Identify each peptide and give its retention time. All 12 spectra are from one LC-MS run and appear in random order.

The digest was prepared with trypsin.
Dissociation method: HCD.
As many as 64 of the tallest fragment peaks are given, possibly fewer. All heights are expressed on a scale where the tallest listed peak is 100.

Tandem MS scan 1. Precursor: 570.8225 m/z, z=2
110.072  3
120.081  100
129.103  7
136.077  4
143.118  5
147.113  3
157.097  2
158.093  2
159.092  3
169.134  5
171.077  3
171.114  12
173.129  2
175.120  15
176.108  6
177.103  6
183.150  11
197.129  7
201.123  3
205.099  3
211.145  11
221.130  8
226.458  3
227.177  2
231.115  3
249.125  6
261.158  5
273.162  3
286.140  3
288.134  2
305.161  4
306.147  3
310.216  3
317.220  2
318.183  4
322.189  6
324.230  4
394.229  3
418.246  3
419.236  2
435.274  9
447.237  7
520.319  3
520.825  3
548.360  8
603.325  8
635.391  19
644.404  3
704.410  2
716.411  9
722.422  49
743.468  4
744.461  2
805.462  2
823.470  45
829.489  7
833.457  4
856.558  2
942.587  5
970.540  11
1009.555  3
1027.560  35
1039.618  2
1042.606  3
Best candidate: LGFTSSILFR - 0.99
Assigned peaks:
- 120.081: imm F
- 143.118: a2
- 158.093: y1-17
- 171.114: b2
- 173.129: internal-SI-28
- 175.120: y1
- 177.103: internal-GF-28
- 201.123: internal-SI
- 205.099: internal-GF
- 221.130: internal-FT-28
- 227.177: internal-IL
- 231.115: internal-FT-18
- 249.125: internal-FT
- 288.134: internal-GFT-18
- 305.161: y2-17
- 306.147: internal-GFT
- 318.183: b3
- 322.189: y2
- 418.246: y3-17
- 419.236: b4
- 435.274: y3
- 548.360: y4
- 635.391: y5
- 704.410: y6-18
- 722.422: y6
- 805.462: y7-18
- 823.470: y7
- 970.540: y8
- 1009.555: y9-18
- 1027.560: y9
Probable second peptide in the scan: VPLILGVWGGK (2+), giving y1 147.113, b2 197.129, y3 261.158, b3 310.216, y4 447.237, y6 603.325, y7 716.411, y9 942.587
Elution time: 58.8 minutes

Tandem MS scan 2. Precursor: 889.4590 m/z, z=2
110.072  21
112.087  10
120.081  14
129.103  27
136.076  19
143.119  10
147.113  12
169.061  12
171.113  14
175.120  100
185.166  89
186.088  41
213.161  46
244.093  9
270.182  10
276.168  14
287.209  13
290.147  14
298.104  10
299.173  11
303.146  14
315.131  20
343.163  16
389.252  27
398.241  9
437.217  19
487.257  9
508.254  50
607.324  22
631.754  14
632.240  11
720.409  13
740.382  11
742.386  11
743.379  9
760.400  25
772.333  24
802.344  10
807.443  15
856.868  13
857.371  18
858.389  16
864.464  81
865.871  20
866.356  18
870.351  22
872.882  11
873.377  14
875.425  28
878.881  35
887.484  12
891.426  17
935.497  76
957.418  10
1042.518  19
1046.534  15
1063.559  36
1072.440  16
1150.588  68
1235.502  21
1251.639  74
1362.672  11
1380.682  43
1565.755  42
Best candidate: VIGQETSQAGSLVAFDR - 0.99
Assigned peaks:
- 112.087: imm R-17
- 120.081: imm F
- 143.119: internal-IG-28
- 171.113: internal-IG
- 175.120: y1
- 185.166: a2
- 186.088: internal-GQ
- 213.161: b2
- 270.182: b3
- 290.147: y2
- 299.173: internal-IGQ
- 315.131: internal-GQE
- 398.241: b4
- 437.217: y3
- 508.254: y4
- 607.324: y5
- 720.409: y6
- 807.443: y7
- 864.464: y8
- 935.497: y9
- 1046.534: y10-17
- 1063.559: y10
- 1150.588: y11
- 1251.639: y12
- 1362.672: y13-18
- 1380.682: y13
- 1565.755: y15
Elution time: 46.3 minutes

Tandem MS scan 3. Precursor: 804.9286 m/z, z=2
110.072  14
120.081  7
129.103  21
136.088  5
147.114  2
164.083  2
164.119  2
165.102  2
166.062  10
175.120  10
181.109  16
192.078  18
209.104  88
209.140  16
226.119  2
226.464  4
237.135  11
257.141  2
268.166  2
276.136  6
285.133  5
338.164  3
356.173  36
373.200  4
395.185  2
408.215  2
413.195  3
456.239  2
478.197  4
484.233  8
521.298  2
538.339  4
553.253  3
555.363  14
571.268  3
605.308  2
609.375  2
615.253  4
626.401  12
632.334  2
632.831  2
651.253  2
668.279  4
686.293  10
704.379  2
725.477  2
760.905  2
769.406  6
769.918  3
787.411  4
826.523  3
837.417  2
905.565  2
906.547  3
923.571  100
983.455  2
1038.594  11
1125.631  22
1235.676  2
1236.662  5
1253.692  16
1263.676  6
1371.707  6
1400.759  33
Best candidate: AHFQSDPTVAPGILR - 0.99
Assigned peaks:
- 110.072: imm H
- 120.081: imm F
- 175.120: y1
- 181.109: a2
- 209.104: b2
- 226.119: internal-APG
- 268.166: internal-VAP
- 276.136: internal-FQ
- 338.164: b3-18
- 356.173: b3
- 413.195: internal-HFQ
- 456.239: a4
- 478.197: internal-FQSD
- 484.233: b4
- 538.339: y5-17
- 553.253: b5-18
- 555.363: y5
- 571.268: b5
- 609.375: y6-17
- 626.401: y6
- 668.279: b6-18
- 686.293: b6
- 725.477: y7
- 760.905: y14-17(2+)
- 769.406: y14(2+)
- 826.523: y8
- 905.565: y9-18
- 906.547: y9-17
- 923.571: y9
- 983.455: b9
- 1038.594: y10
- 1125.631: y11
- 1235.676: y12-18
- 1236.662: y12-17
- 1253.692: y12
- 1400.759: y13
Elution time: 34.8 minutes

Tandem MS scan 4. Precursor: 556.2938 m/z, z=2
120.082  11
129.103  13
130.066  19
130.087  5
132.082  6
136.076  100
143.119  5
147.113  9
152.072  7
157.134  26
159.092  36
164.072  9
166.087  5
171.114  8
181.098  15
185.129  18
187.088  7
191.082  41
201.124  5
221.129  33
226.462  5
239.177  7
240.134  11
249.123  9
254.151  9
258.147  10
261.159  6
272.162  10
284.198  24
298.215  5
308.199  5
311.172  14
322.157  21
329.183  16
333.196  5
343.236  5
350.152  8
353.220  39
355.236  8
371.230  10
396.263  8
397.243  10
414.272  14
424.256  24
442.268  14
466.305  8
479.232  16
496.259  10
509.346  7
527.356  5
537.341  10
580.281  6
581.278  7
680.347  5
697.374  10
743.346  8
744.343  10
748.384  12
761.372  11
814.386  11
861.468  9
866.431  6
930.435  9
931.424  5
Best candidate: ALIAYTSMNK - 0.99
Assigned peaks:
- 129.103: y1-18
- 130.087: y1-17
- 136.076: imm Y
- 147.113: y1
- 157.134: a2
- 185.129: b2
- 261.159: y2
- 298.215: b3
- 479.232: y4
- 580.281: y5
- 743.346: y6
- 814.386: y7
Elution time: 31.9 minutes

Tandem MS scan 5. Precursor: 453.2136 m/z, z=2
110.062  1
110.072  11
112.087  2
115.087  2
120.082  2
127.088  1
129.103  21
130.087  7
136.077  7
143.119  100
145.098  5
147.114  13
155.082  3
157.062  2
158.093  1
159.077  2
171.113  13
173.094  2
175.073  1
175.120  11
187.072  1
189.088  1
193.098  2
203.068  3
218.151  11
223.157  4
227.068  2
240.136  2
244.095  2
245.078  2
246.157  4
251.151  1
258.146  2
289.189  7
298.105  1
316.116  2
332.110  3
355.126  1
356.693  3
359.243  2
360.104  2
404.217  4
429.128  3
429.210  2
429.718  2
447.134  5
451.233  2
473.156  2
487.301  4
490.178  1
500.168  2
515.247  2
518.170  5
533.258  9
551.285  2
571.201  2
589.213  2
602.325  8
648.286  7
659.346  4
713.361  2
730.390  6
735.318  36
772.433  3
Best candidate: GISDEDAAK - 0.99
Assigned peaks:
- 129.103: y1-18
- 130.087: y1-17
- 143.119: a2
- 147.114: y1
- 159.077: internal-DA-28
- 171.113: b2
- 175.073: internal-SD-28
- 187.072: internal-DA
- 203.068: internal-SD
- 218.151: y2
- 227.068: internal-DE-18
- 240.136: b3-18
- 245.078: internal-DE
- 258.146: b3
- 289.189: y3
- 298.105: internal-EDA-18
- 316.116: internal-EDA
- 332.110: internal-SDE
- 360.104: internal-DED
- 404.217: y4
- 447.134: internal-SDED
- 515.247: y5-18
- 533.258: y5
- 648.286: y6
- 735.318: y7
Elution time: 10.5 minutes

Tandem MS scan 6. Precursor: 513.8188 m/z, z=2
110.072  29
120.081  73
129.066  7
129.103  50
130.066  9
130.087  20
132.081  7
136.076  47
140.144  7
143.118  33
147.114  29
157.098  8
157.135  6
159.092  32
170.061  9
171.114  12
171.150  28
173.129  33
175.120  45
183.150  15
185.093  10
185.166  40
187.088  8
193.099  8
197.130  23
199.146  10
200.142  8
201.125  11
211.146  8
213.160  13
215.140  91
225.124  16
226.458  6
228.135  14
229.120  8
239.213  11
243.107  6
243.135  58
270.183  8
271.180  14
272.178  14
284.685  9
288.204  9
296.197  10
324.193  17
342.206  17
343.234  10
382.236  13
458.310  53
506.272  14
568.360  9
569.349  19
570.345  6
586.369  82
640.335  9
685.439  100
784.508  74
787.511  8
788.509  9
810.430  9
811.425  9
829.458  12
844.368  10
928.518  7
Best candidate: ELVVQGLLR - 0.99
Assigned peaks:
- 143.118: internal-GL-28
- 171.114: internal-GL
- 171.150: internal-VV-28
- 175.120: y1
- 185.166: internal-LV-28
- 199.146: internal-VV
- 200.142: internal-VQ-28
- 213.160: internal-LV
- 215.140: a2
- 225.124: b2-18
- 228.135: internal-VQ
- 243.135: b2
- 271.180: y2-17
- 288.204: y2
- 324.193: b3-18
- 342.206: b3
- 458.310: y4
- 569.349: y5-17
- 586.369: y5
- 685.439: y6
- 784.508: y7
Elution time: 50.1 minutes

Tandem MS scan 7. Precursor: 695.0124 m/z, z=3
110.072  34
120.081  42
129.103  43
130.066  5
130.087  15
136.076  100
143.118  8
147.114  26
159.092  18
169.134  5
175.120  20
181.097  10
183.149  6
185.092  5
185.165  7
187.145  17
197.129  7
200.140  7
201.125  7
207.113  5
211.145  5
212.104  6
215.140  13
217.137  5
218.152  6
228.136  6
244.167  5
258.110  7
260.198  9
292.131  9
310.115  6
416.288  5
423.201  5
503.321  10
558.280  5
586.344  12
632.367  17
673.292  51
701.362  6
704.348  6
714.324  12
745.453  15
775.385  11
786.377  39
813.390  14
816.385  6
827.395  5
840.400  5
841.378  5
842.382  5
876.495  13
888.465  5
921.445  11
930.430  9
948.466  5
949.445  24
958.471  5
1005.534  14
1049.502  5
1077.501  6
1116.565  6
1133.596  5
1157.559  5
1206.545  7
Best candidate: DGHIYQVINLNDDGPGSLR - 0.99
Assigned peaks:
- 110.072: imm H
- 136.076: imm Y
- 175.120: y1
- 212.104: b4(2+)
- 310.115: b3
- 423.201: b4
- 701.362: y7
- 714.324: b6
- 813.390: b7
- 816.385: y8
- 930.430: y9
- 1157.559: y11
Elution time: 51.9 minutes

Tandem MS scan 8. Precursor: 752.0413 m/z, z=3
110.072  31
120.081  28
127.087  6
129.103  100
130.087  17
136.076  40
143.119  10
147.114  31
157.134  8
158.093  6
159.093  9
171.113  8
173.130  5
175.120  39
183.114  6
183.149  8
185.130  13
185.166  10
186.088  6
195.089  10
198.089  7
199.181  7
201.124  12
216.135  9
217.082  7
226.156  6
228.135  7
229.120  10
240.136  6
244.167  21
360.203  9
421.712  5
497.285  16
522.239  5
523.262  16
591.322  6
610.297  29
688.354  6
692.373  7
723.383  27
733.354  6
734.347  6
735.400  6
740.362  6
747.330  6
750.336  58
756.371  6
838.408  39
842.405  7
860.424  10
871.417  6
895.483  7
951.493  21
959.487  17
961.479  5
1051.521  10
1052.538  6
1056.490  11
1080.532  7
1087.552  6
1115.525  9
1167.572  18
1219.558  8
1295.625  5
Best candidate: KPGLEM[Oxidation]STVQSELDLSYGQR - 0.99
Assigned peaks:
- 136.076: imm Y
- 158.093: y1-17
- 175.120: y1
- 226.156: b2
- 360.203: y3
- 421.712: b8-18(2+)
- 523.262: y4
- 610.297: y5
- 723.383: y6
- 838.408: y7
- 842.405: b8-18
- 860.424: b8
- 951.493: y8
- 959.487: b9
- 1080.532: y9
- 1087.552: b10
- 1167.572: y10
- 1295.625: y11
Elution time: 39.8 minutes

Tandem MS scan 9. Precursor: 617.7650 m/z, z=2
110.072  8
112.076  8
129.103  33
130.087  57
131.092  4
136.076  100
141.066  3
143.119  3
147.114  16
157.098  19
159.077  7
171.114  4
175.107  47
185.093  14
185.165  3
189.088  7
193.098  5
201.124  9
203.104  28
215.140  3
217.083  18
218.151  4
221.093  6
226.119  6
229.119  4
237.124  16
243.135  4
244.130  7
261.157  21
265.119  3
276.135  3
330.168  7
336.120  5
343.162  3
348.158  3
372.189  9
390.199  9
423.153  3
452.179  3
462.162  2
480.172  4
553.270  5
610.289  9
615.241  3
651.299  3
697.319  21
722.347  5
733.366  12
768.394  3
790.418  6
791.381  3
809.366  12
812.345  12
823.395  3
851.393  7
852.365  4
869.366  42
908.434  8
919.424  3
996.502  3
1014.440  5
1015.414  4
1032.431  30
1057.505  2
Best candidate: TSYGESGYENK - 0.99
Assigned peaks:
- 129.103: y1-18
- 130.087: y1-17
- 131.092: y1-17 13C
- 136.076: imm Y
- 147.114: y1
- 189.088: b2
- 244.130: y2-17
- 261.157: y2
- 372.189: y3-18
- 390.199: y3
- 553.270: y4
- 610.289: y5
- 697.319: y6
Elution time: 13.7 minutes

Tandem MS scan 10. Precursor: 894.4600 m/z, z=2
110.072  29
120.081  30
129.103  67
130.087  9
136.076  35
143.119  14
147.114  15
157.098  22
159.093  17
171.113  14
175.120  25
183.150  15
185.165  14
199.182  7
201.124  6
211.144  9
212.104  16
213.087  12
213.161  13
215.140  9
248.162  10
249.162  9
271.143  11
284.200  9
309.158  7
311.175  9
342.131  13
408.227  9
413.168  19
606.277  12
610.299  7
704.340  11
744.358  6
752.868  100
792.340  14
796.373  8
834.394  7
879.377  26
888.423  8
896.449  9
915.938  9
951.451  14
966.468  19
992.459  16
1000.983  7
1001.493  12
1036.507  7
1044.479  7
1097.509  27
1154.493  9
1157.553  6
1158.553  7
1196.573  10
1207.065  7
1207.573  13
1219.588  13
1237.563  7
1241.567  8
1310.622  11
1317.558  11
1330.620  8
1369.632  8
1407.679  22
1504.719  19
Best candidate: GLLPPNVMSFEQQTAR - 0.99
Assigned peaks:
- 120.081: imm F
- 143.119: a2
- 171.113: b2
- 175.120: y1
- 284.200: b3
- 309.158: internal-PPN
- 311.175: internal-PNV
- 408.227: internal-PPNV
- 704.340: y12(2+)
- 744.358: y13-17(2+)
- 752.868: y13(2+)
- 966.468: y8
- 1097.509: y9
- 1196.573: y10
- 1310.622: y11
- 1407.679: y12
- 1504.719: y13
Elution time: 60.1 minutes

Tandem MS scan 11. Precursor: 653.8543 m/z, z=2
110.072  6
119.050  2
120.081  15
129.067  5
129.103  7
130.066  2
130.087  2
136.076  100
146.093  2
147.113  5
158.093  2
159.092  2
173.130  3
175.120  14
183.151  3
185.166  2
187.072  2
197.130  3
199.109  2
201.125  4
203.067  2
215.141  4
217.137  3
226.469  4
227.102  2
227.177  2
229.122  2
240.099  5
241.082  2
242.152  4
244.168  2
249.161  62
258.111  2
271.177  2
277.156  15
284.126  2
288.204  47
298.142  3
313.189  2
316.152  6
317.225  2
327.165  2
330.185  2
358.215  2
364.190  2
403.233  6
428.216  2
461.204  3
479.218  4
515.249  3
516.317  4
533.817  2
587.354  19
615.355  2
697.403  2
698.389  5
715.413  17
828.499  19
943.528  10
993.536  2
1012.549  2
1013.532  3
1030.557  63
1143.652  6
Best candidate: YLSDLQALDLR - 0.99
Assigned peaks:
- 136.076: imm Y
- 158.093: y1-17
- 173.130: internal-LS-28
- 175.120: y1
- 201.125: internal-LS
- 203.067: internal-SD
- 242.152: internal-LQ
- 249.161: a2
- 271.177: y2-17
- 277.156: b2
- 288.204: y2
- 298.142: internal-LSD-18
- 313.189: internal-LQA
- 316.152: internal-LSD
- 358.215: y6(2+)
- 364.190: b3
- 403.233: y3
- 428.216: internal-DLQA
- 461.204: b4-18
- 479.218: b4
- 516.317: y4
- 587.354: y5
- 697.403: y6-18
- 698.389: y6-17
- 715.413: y6
- 828.499: y7
- 943.528: y8
- 1012.549: y9-18
- 1013.532: y9-17
- 1030.557: y9
- 1143.652: y10
Elution time: 55.8 minutes

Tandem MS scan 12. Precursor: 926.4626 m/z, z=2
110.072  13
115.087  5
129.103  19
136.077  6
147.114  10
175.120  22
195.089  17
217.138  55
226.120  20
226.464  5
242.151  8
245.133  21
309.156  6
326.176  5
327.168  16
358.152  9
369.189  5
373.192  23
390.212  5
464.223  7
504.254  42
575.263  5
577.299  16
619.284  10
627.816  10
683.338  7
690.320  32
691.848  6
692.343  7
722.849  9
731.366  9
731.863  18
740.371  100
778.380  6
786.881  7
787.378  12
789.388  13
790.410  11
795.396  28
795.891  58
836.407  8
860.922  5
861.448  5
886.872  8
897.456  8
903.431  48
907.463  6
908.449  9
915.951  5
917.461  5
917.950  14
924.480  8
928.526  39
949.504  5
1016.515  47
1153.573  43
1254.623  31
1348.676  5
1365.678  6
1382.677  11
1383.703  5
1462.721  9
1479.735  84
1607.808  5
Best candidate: MIQPQTHLNVADNSGAR - 0.99
Assigned peaks:
- 110.072: imm H
- 175.120: y1
- 217.138: a2
- 226.120: internal-QP
- 242.151: internal-IQ
- 245.133: b2
- 309.156: internal-PQT-18
- 327.168: internal-PQT
- 373.192: b3
- 390.212: y4
- 504.254: y5
- 619.284: y6
- 627.816: y12(2+)
- 683.338: y13-17(2+)
- 690.320: y7
- 691.848: y13(2+)
- 692.343: y13(2+) 13C
- 731.366: y14-18(2+)
- 731.863: b13(2+)
- 740.371: y14(2+)
- 789.388: y8
- 795.396: y15-18(2+)
- 795.891: y15-17(2+)
- 836.407: b7
- 903.431: y9
- 917.461: parent-18(2+)
- 917.950: parent-17(2+)
- 949.504: b8
- 1016.515: y10
- 1153.573: y11
- 1254.623: y12
- 1348.676: b12
- 1382.677: y13
- 1462.721: b13
- 1479.735: y14
- 1607.808: y15
Elution time: 26.5 minutes